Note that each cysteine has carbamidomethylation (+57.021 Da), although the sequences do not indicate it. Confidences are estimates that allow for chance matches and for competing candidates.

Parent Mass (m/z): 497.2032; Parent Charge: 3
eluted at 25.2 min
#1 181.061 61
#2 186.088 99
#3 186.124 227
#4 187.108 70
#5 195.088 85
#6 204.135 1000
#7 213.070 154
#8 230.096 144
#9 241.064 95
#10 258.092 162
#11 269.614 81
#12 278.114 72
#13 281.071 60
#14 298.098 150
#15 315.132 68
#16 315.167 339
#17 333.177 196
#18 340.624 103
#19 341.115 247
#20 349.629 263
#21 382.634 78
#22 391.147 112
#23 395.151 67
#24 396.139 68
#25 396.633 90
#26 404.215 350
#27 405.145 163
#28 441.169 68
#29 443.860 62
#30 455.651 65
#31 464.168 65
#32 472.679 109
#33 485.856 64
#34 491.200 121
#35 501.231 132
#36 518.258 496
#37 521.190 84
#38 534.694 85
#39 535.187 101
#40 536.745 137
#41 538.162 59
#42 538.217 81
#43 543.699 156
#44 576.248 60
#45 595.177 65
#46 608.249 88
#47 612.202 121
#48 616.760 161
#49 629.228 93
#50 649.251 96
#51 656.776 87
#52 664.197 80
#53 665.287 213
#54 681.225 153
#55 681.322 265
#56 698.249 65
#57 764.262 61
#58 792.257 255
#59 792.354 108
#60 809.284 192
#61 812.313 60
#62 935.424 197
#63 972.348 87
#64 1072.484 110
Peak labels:
204.135  y(2) +GK
333.177  y(3) +E
404.215  y(4) +A
518.258  y(5) +N
681.322  y(6) +Y
935.424  y(9) +GS(-18.01)Q
1072.484  y(10) +H
536.745  y(10)++
616.760  y(11)++ +C
665.287  y(12)++ +P
443.860  y(12)+++
258.092  b(2) +CP
612.202  b(5) +CHG
681.225  b(6) +S(-18.01)
341.115  b(6)++
809.284  b(7) +Q
405.145  b(7)++
972.348  b(8) +Y
543.699  b(9)++ +N
186.124  y(2)-H2O
187.108  y(2)-NH3
315.167  y(3)-H2O
501.231  y(5)-NH3
792.354  y(7)-NH3
608.249  y(11)-NH3++
656.776  y(12)-NH3++
792.257  b(7)-NH3
396.139  b(7)-H2O++
396.633  b(7)-NH3++
534.694  b(9)-H2O++
535.187  b(9)-NH3++
230.096  a(2)
491.200  p-H2O+++
186.088  int(NA)
195.088  int(HG)
278.114  int(YN)
298.098  int(CH)
315.132  int(NAE)
395.151  int(PCH)
521.190  int(PCHGS(-18.01))
649.251  int(PCHGS(-18.01)Q)
Proposed peptide: CPCHGS(-18.01)QYNAEGK
ID confidence: 0.90
Other candidates: n/a
Formula: C60H88N20O21S2 | Explained intensity: 78% | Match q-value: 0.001 | Source protein: Cytochrome b6-f complex iron-sulfur subunit, chloroplastic (petC, P49728) | Position in protein: 152-164 | Order taken from the database: G12-K13

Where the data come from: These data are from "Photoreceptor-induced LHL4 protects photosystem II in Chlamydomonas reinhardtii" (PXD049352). The sample was taken from Chlamydomonas reinhardtii. Digestion was done with trypsin. Instrument = Orbitrap Exploris 480.